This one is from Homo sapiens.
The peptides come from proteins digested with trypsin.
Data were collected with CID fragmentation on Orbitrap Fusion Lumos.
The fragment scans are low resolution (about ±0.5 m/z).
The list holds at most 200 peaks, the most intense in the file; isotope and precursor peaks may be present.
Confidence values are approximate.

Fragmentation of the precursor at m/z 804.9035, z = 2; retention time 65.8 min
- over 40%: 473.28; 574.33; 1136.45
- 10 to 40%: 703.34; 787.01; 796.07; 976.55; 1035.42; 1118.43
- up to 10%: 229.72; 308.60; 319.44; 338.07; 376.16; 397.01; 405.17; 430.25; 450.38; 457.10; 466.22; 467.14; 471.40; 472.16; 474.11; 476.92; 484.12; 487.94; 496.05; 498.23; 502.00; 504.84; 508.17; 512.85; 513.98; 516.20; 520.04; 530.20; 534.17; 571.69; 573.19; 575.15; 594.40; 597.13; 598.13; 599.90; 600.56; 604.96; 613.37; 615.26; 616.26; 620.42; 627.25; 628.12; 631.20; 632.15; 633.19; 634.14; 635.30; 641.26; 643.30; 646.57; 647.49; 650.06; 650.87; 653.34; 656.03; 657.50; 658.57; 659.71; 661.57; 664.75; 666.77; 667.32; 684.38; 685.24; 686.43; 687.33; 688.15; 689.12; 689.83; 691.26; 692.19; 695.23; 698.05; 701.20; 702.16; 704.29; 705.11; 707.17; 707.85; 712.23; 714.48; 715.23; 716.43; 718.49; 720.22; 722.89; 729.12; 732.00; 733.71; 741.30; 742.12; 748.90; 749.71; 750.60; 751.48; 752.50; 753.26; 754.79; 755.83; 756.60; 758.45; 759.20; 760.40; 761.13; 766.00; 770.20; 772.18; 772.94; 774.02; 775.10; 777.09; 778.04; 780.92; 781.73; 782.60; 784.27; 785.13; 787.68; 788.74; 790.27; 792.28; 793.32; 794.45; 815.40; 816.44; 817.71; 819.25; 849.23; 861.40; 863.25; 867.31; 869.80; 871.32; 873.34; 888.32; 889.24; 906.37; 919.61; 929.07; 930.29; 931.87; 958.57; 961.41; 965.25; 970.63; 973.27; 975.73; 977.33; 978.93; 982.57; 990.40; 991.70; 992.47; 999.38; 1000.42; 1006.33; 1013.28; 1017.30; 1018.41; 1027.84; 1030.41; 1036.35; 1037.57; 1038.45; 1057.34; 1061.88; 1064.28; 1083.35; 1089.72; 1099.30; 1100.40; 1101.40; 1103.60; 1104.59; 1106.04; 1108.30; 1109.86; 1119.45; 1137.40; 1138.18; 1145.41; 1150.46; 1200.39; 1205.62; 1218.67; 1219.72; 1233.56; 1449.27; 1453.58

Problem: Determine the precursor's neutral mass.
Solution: That works out to 1607.792 Da: (m/z − 1.00728) × 2.

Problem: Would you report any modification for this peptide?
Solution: Yes, record carbamidomethylation on C7 and a TMT 6/10/11-plex tag on K12.

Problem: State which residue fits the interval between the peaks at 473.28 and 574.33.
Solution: The interval measures 101.05 and matches threonine (T), residue mass 101.05.

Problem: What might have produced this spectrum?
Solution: SSESELC[+57.0215]IETPK[+229.1629] 99%

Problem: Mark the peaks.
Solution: 473.28 y2 | 1136.45 b10 | 574.33 y3 | 703.34 y4 | 976.55 y6 | 1035.42 b9 | 1118.43 b10-H2O | 796.07 parent-H2O(2+) | 1137.40 b10 M+1 | 376.16 y1 | 1089.72 y7 | 752.50 y11-H2O(2+) | 793.32 b7 | 906.37 b8 | 1017.30 b9-H2O | 816.44 y5 | 888.32 b8-H2O | 1119.45 b10-H2O M+1 | 1036.35 b9 M+1 | 704.29 y4 M+1 | 1233.56 b11 | 958.57 y6-H2O | 1018.41 b9-H2O M+1 | 615.26 b6-H2O | 633.19 b6 | 889.24 b8-H2O M+1 | 616.26 b6-H2O M+1 | 575.15 y3 M+1 | 794.45 b7 M+1 | 474.11 y2 M+1

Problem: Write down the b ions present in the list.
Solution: b6, b7, b8, b9, b10 and b11.